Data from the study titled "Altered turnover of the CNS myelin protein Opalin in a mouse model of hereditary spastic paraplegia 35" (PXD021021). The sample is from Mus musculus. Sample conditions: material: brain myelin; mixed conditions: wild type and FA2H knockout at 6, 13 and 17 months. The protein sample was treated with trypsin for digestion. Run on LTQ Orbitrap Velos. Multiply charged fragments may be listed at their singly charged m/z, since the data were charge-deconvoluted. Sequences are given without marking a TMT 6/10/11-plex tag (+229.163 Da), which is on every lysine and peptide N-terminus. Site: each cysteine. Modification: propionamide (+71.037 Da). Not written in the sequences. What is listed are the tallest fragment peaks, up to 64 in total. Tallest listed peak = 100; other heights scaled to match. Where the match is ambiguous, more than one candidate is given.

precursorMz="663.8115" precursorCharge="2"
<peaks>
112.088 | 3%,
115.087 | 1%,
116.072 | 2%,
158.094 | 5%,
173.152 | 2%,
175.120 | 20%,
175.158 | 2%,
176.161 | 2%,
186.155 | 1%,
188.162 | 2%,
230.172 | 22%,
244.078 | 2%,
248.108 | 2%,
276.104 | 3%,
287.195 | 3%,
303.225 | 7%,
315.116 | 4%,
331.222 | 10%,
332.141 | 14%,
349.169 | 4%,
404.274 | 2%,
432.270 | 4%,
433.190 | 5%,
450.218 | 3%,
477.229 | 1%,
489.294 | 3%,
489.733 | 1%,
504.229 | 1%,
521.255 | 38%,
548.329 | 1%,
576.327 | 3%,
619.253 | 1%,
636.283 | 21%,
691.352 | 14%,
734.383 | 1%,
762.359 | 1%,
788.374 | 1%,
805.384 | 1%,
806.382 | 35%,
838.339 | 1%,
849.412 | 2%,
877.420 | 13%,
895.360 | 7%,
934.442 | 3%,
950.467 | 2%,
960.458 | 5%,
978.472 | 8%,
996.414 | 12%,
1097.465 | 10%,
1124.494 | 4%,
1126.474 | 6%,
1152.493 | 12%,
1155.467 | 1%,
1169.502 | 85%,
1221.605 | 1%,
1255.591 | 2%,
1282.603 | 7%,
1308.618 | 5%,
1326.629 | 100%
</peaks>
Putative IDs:
* TTGSDDATCR | very strong
Modifications: only the fixed ones; Molecular formula: C48[13C]4H88N15[15N]O22S; Mass error: +0.0 ppm; Backbone bonds with an ion: 9 of 9; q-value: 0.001; Source protein: Guanine nucleotide-binding protein G(I)/G(S)/G(T) subunit beta-2 (Gnb2, P62880); Residues: 242-251; Peptide ends: one end was not made by the enzyme; Residues whose order the peaks leave open: none
Interpreted peaks:
* 112.088 = Imm-R-NH3
* 158.094 = y1-NH3
* 175.120 = y1
* 230.172 = whole tag
* 248.108 = int(TC-CO)
* 276.104 = int(TC)
* 303.225 = a1
* 331.222 = b1
* 332.141 = y2-NH3
* 349.169 = y2
* 404.274 = a2
* 432.270 = b2
* 433.190 = y3-NH3
* 450.218 = y3
* 489.294 = b3
* 504.229 = y4-NH3
* 521.255 = y4
* 548.329 = a4
* 576.327 = b4
* 619.253 = y5-NH3
* 636.283 = y5
* 691.352 = b5
* 788.374 = b6-H2O
* 806.382 = b6
* 838.339 = y7
* 877.420 = b7
* 895.360 = y8
* 950.467 = a8
* 960.458 = b8-H2O
* 978.472 = b8
* 996.414 = y9
* 1326.629 = precursor